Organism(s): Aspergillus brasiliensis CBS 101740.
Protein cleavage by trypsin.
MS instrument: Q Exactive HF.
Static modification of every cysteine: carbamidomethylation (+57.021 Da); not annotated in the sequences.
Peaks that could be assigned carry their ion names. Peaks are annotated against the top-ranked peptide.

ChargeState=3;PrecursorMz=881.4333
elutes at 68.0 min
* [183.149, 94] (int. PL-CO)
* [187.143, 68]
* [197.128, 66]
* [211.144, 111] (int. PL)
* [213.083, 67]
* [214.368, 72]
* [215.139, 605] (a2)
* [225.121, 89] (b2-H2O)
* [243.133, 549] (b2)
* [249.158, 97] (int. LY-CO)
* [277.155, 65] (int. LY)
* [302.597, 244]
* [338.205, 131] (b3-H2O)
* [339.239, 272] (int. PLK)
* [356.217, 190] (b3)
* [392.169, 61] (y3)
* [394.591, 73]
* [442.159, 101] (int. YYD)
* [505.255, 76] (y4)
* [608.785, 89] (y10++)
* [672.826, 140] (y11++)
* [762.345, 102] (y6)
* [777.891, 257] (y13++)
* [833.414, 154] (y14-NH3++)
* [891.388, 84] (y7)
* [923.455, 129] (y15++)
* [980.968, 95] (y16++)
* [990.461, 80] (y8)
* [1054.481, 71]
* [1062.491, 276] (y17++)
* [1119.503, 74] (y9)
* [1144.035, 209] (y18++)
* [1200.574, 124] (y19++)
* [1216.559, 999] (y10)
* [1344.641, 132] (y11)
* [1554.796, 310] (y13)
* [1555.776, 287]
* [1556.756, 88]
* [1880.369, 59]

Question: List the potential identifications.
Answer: ELLYYDYQPLKPEVEQEIGCR [0.99]

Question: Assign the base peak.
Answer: For m/z 1216.559, the assignment is y10: the last 10 residues (PEVEQEIGCR), charge 1+.